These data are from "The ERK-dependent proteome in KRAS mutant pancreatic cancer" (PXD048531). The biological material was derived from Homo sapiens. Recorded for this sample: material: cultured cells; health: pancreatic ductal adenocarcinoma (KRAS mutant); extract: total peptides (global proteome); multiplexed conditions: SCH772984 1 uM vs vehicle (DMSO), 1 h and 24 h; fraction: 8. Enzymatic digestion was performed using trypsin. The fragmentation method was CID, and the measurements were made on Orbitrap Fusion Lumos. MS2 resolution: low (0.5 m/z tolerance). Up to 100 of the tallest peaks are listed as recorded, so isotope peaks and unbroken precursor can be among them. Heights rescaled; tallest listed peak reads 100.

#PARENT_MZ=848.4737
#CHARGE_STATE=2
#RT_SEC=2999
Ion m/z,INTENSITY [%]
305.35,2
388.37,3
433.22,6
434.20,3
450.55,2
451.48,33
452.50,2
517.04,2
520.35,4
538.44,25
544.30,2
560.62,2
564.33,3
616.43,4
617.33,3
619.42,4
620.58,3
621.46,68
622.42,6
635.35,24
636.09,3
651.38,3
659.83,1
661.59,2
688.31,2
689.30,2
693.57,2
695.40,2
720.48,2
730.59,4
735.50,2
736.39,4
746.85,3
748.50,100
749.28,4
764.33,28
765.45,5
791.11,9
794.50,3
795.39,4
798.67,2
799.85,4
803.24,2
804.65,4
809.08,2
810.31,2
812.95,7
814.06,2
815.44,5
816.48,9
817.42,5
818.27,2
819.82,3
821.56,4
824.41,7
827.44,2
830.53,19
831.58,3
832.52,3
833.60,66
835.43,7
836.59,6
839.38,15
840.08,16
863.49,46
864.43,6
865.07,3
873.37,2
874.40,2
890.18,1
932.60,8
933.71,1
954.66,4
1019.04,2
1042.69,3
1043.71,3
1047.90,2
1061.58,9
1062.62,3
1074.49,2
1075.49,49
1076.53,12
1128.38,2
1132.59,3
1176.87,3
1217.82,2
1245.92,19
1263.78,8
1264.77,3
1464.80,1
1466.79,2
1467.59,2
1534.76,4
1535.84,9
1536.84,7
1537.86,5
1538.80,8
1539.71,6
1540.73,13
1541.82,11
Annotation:
451.48	y1 +K[TMTpro]
564.33	y2 +I
621.46	y3 +G
833.60	y5 +PD
1061.58	y7 +EV
1263.78	y9 +SD
520.35	b2 +[TMTpro]-QS
635.35	b3 +D
764.33	b4 +E
863.49	b5 +V
1075.49	b7 +PD
1132.59	b8 +G
815.44	y5-H2O
816.48	y5-NH3
1043.71	y7-H2O
1245.92	b9 or y9-H2O
839.38	prec-H2O²⁺
452.50	y1 iso1
622.42	y3 iso1
765.45	b4 iso1
817.42	y5-NH3 iso1
864.43	b5 iso1
1062.62	y7 iso1
1076.53	b7 iso1
1264.77	y9 iso1
Match: [TMTpro]-QSDEVPDGIK[TMTpro]
ID confidence: very high, 99%
Mods: a TMTpro tag on the N-terminus and a TMTpro tag on K10
Monoisotopic mass: 1694.9336 Da
Precursor error: -0.4 ppm
Share of listed intensity explained: 51%
From protein: ERO1-like protein alpha (ERO1A, Q96HE7)
Residues: 105-114
Species: Homo sapiens
Peptide ends: one end was not made by the enzyme